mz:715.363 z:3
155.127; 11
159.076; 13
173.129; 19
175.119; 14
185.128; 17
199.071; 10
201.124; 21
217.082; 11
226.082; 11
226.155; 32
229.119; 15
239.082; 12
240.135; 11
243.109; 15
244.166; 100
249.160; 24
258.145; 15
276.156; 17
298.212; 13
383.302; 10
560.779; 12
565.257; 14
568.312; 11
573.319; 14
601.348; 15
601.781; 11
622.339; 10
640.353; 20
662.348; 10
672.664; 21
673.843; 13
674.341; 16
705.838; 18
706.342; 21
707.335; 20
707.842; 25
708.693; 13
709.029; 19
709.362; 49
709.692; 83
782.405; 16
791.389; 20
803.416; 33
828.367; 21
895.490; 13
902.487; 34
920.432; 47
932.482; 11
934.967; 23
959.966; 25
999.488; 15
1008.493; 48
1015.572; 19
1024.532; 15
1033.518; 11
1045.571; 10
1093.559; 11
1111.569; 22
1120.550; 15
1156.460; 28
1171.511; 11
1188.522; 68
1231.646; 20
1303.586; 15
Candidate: KPEQIEGLESIEETREEK
Assignment confidence: 0.99
Chemical formula: C90H150N24O36 | Explained intensity: 38% | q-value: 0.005 | Specificity: one end was not made by the enzyme
Identified fragments:
* 709.692 = precursor-NH3+++
* 709.362 = precursor-H2O+++
* 1008.493 = y17++
* 920.432 = y7
* 226.155 = b2
* 959.966 = y16++
* 934.967 = b16++
* 1111.569 = b10
* 672.664 = y17+++
* 791.389 = y6
* 276.156 = y2
* 782.405 = b7
* 1120.550 = y9
* 999.488 = b17++
* 258.145 = y2-H2O
* 1024.532 = b9
* 895.490 = b8
* 560.779 = y9++
* 1093.559 = b10-H2O
* 1033.518 = y8
* 662.348 = y5

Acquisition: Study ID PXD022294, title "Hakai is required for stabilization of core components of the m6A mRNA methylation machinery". The biological source of the sample is Drosophila melanogaster. Sample details: strain: S2R+; material: cells; silac mix: Hakai knockdown (heavy) vs lacZ control knockdown (light), forward. For digestion, trypsin was used. Peptides were fragmented with HCD and the spectra were recorded on Q Exactive Plus.